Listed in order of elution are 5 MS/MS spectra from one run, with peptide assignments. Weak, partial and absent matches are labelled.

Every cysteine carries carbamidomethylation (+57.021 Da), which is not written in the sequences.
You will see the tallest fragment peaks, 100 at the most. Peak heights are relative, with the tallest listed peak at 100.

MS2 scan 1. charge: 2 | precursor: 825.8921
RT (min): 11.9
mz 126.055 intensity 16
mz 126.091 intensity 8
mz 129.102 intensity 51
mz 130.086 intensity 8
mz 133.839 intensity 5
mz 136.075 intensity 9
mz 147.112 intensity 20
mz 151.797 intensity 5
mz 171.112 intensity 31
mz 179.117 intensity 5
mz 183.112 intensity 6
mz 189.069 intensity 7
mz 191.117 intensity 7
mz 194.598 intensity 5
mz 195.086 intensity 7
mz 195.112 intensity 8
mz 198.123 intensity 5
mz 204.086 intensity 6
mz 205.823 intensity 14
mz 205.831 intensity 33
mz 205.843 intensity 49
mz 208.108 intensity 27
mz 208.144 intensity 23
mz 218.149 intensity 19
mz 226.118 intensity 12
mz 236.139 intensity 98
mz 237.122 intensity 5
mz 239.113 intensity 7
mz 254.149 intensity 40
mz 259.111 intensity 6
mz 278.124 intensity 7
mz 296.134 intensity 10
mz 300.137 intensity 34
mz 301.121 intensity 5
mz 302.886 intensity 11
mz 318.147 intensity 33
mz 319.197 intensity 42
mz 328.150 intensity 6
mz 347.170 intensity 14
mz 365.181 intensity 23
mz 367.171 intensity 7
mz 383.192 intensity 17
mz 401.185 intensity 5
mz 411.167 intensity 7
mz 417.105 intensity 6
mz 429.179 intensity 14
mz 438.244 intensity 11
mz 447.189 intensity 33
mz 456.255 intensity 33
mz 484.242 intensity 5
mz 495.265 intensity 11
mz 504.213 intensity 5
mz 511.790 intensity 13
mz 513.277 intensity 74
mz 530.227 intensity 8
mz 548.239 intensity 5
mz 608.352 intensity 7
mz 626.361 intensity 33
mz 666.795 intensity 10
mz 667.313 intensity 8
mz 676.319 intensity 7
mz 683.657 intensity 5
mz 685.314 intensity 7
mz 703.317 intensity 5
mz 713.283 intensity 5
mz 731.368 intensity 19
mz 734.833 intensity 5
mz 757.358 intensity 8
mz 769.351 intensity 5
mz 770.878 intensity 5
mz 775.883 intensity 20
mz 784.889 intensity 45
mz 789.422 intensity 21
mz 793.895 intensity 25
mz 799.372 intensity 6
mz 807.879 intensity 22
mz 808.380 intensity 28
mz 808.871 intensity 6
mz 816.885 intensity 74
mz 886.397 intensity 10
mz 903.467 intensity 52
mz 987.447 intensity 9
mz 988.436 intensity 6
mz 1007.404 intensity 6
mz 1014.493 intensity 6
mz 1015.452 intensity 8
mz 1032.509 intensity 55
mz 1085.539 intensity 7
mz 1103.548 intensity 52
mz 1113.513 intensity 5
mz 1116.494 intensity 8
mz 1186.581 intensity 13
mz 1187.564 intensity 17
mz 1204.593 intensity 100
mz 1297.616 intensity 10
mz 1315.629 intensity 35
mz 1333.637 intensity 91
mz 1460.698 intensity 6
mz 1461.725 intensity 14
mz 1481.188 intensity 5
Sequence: (ac)-M(ox)KETAENYLGHTAK
Confidence: medium, 80%
Not ruled out: M(ox)K(ac)ETAENYLGHTAK [very low, 15%]
The doubt is over which residue is modified.
Protein match: Stress-70 protein, mitochondrial (Hspa9, P38647)
Observed mass: 1649.770 Da
Explained peaks (first sequence):
ion	m/z
y1-18	129.102
y1-17	130.086
immonium Y	136.075
y1	147.112
int. LG	171.112
int. GH	195.086
y2	218.149
int. HT	239.113
b2-64	254.149
int. GHT-18	278.124
int. GHT	296.134
b2-18	300.137
b2-17	301.121
b2	318.147
y3	319.197
int. GHTA	367.171
b3-64	383.192
b3-18	429.179
y4-18	438.244
b3	447.189
y4	456.255
b4-64	484.242
y5-18	495.265
b8-18^2	504.213
y5	513.277
b4-18	530.227
b4	548.239
y6-18	608.352
y6	626.361
b11^2	666.795
y13^2	731.368
y7	789.422
p-64^2	793.895
p-18^2	816.885
y8	903.467
b8-18	1007.404
y9-18	1014.493
y9	1032.509
y10-18	1085.539
y10	1103.548
y11-18	1186.581
y11-17	1187.564
y11	1204.593
y12-18	1315.629
y12	1333.637
y13	1461.725

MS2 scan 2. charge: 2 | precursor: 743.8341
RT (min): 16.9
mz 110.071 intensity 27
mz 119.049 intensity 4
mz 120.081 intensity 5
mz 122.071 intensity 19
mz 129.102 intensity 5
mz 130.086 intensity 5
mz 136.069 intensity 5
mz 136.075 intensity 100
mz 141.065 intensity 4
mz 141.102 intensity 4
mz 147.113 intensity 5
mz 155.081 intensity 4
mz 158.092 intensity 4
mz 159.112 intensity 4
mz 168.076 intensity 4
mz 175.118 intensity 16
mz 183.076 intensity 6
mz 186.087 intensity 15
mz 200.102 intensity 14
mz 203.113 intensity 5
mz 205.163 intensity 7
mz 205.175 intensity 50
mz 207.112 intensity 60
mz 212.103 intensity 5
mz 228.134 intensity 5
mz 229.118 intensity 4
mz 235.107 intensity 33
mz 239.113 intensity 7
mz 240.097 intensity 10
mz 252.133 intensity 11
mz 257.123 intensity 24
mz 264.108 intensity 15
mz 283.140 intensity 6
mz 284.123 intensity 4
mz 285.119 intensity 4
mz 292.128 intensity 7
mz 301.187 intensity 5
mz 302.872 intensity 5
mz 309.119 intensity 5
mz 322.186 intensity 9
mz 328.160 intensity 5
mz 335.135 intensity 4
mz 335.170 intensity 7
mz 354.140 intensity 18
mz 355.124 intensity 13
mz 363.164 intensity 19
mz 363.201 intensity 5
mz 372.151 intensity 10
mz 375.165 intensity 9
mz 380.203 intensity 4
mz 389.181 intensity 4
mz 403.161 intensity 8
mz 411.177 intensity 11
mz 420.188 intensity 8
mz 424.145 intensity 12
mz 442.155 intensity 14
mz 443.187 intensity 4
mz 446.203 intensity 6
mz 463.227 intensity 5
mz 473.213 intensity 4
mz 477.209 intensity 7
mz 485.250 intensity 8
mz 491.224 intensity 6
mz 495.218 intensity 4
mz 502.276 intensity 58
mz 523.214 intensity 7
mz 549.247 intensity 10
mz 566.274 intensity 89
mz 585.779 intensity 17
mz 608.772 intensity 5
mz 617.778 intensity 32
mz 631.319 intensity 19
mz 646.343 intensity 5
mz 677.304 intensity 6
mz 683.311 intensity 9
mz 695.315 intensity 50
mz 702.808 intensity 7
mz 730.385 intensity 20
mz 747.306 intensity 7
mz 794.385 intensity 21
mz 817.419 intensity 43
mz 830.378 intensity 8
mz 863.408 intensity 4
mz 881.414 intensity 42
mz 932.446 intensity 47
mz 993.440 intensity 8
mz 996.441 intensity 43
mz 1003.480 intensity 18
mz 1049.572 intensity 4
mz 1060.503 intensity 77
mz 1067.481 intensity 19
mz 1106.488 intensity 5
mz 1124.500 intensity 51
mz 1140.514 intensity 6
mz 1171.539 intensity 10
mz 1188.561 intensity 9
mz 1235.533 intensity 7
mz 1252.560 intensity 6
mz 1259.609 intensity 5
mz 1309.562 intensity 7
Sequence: YAQGADSVEPM(ox)FR
Confidence: high, 99%
Precursor mass error: -1.5 ppm
Explained intensity: 69%
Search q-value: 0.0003
Observed mass: 1485.654 Da
Explained peaks:
ion	m/z
immonium F	120.081
immonium Y	136.075
y1-17	158.092
y1	175.118
int. QG	186.087
int. AQ	200.102
a2	207.112
int. VE	229.118
b2	235.107
int. AQG	257.123
y2	322.186
int. AQGA	328.160
a3	335.170
b3	363.164
int. QGAD	372.151
y6-17^2	389.181
b4-17	403.161
b4	420.188
a5	463.227
b5-18	473.213
b5	491.224
y4-64	502.276
y4-17	549.247
y4	566.274
y11-18^2	617.778
y5-64	631.319
y5-18	677.304
y5	695.315
y6-64	730.385
y6	794.385
y7-64	817.419
y7-18	863.408
y7	881.414
y8-64	932.446
y8	996.441
y9-64	1003.480
y10-64	1060.503
y9	1067.481
y10-18	1106.488
y10	1124.500
y11-64	1188.561
y11-17	1235.533
y11	1252.560

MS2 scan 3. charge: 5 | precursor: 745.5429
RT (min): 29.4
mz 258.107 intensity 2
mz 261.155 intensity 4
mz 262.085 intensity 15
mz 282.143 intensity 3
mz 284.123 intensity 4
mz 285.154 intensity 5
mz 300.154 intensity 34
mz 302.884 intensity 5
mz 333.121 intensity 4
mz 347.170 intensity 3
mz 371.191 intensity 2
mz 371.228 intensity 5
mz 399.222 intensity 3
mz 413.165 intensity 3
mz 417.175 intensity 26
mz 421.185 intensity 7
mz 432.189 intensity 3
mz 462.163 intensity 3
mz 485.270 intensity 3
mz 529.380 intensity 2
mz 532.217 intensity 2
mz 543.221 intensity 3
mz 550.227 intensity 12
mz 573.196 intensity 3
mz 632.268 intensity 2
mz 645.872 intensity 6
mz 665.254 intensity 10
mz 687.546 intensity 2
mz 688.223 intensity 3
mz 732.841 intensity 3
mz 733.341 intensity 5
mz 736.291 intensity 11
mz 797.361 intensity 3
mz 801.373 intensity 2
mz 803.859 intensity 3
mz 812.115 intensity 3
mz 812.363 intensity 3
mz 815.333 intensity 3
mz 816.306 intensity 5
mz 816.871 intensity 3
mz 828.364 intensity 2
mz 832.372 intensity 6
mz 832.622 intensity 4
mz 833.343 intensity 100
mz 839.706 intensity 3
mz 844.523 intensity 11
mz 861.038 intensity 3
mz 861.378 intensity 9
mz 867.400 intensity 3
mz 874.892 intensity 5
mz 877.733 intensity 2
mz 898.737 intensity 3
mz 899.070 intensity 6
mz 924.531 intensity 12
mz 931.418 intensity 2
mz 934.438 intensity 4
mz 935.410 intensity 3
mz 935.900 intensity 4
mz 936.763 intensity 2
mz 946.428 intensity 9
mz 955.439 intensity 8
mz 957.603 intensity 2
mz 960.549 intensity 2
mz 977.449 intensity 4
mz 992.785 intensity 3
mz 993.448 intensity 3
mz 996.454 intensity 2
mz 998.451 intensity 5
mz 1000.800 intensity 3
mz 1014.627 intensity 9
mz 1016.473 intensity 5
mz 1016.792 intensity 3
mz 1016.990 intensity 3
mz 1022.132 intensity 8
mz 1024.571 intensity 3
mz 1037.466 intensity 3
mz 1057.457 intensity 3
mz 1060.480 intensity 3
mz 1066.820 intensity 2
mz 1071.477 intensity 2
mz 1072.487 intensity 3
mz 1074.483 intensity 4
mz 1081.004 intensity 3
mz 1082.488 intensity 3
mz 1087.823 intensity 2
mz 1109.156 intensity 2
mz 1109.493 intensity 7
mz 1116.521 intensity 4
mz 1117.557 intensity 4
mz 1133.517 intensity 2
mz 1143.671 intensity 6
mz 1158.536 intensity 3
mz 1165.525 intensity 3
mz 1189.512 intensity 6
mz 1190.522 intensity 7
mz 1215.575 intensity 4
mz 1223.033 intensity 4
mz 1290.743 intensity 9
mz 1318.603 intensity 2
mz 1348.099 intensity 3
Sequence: VEAVNM(ox)AEGIIHDTETKM(ox)EEFKDQLPADECNK
Confidence: high, 99%
Precursor mass error: +0.8 ppm
Explained intensity: 63%
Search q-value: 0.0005
Protein match: Stress-70 protein, mitochondrial (Hspa9, P38647)
Observed mass: 3722.678 Da
Explained peaks:
ion	m/z
int. AEG	258.107
y2	261.155
int. NM(ox)	262.085
b3-18	282.143
int. PAD	284.123
int. AVN	285.154
b3	300.154
int. NM(ox)A	333.121
int. AEGI	371.191
a4	371.228
b4	399.222
int. PADE	413.165
y7^2	417.175
y3	421.185
int. AVNM(ox)	432.189
int. NM(ox)AE	462.163
int. KDQL	485.270
y4-18	532.217
y4	550.227
int. PADEC	573.196
y5	665.254
y12^2	732.841
y12^2 isotope	733.341
y6	736.291
y13^2	797.361
y7-18	815.333
y7	833.343
y21^3	861.038
y21^3 isotope	861.378
y22^3	898.737
y22^3 isotope	899.070
y8	946.428
y24^3	955.439
y25^3	998.451
y26^3	1022.132
y9-17	1057.457
y9	1074.483
y28^3	1109.156
y28^3 isotope	1109.493
y10	1189.512
y10 isotope	1190.522

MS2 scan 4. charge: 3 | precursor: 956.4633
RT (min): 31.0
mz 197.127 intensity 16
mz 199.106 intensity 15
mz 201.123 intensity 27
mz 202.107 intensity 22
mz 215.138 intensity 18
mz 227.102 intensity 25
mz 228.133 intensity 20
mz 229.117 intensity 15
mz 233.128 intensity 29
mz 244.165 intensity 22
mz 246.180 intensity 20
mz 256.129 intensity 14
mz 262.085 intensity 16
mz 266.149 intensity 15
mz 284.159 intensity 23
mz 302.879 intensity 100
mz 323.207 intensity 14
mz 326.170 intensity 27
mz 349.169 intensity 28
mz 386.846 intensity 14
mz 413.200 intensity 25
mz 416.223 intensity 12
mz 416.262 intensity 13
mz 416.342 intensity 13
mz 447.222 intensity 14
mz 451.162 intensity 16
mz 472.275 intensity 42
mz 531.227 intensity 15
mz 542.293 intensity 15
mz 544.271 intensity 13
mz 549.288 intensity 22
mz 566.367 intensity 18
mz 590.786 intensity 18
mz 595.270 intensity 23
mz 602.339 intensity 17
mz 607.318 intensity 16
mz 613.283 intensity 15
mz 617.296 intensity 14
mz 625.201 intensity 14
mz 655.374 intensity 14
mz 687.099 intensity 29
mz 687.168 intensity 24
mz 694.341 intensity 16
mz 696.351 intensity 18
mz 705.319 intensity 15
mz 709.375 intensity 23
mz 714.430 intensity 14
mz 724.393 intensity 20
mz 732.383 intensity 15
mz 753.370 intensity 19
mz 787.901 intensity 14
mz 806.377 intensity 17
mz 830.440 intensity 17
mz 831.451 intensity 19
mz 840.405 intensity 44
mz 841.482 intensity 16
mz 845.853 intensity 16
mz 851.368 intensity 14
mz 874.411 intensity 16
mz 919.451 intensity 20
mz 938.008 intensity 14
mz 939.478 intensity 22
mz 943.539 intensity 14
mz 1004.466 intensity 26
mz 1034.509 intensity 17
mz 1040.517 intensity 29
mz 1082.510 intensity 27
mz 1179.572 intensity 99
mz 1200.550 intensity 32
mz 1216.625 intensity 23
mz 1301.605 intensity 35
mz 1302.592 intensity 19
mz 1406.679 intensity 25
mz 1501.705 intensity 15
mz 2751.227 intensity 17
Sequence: (ac)-AKCELSSSVQTDINLPYLTMDASGPK
Confidence: low, 55%
Not ruled out: AK(ac)CELSSSVQTDINLPYLTMDASGPK [very low, 35%]
The doubt is over which residue is modified.
Protein match: Stress-70 protein, mitochondrial (Hspa9, P38647)
Observed mass: 2866.368 Da
Explained peaks (first sequence):
ion	m/z
y2	244.165
y3-17	284.159
b4	531.227
b11^2	617.296
y7	705.319
y8	806.377
y9	919.451
b9	1004.466
y10	1082.510
y11	1179.572
y13	1406.679

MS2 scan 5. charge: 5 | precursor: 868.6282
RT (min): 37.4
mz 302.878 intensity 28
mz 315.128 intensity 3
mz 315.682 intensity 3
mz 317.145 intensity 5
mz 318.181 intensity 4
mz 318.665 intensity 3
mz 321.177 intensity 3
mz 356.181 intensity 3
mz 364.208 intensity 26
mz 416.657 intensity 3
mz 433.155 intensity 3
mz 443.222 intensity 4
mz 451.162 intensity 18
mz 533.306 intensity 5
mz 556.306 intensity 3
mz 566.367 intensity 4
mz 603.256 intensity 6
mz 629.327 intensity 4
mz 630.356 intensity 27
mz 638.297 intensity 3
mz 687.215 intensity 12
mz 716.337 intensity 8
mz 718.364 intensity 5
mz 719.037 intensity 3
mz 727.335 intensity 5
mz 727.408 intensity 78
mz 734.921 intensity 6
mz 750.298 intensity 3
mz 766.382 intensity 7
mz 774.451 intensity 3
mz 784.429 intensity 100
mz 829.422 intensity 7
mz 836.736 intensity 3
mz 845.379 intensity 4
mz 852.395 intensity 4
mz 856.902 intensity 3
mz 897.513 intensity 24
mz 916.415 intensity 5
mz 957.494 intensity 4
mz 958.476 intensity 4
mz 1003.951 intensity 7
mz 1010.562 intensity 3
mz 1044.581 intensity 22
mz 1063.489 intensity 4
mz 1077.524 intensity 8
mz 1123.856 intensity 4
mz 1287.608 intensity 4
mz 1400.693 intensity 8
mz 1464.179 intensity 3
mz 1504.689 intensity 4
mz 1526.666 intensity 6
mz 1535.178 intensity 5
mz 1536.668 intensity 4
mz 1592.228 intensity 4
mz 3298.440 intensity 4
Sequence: SSAAQAIHPGYGFLSENM(ox)EFAELCKQEGIIFIGPPSSAIR
Confidence: fairly high, 90%
Precursor mass error: -1.0 ppm
Explained intensity: 64%
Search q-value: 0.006
Protein match: Methylcrotonoyl-CoA carboxylase subunit alpha, mitochondrial (Mccc1, Q99MR8)
Observed mass: 4338.105 Da
Explained peaks:
ion	m/z
int. QEG	315.128
y6^2	315.682
b4	317.145
int. GFL	318.181
y7^2	364.208
int. KQEG	443.222
y5	533.306
b7	629.327
y6	630.356
y7	727.408
b8	766.382
y8	784.429
b17-18^2	856.902
y9	897.513
b19^2	1003.951
y10	1044.581
b13	1287.608
b14	1400.693
b28-17^2	1526.666
b28^2	1535.178

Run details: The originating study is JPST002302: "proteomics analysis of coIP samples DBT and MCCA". Sample organism: Mus musculus. Co-immunoprecipitation proteomics from mouse hearts to examine interaction partners of BCKDH complex component DBT and of MCCA in wild type versus mitolnc-deficient mice. Specific antibody pull-downs are compared with IgG control pull-downs, with three biological replicates per group, each analysed as several runs. Conditions of this sample: genotype: wild type; treatment: anti-MCCA antibody pull-down. Proteins were digested with trypsin. Instrument used: Q Exactive. Fragmentation used: HCD.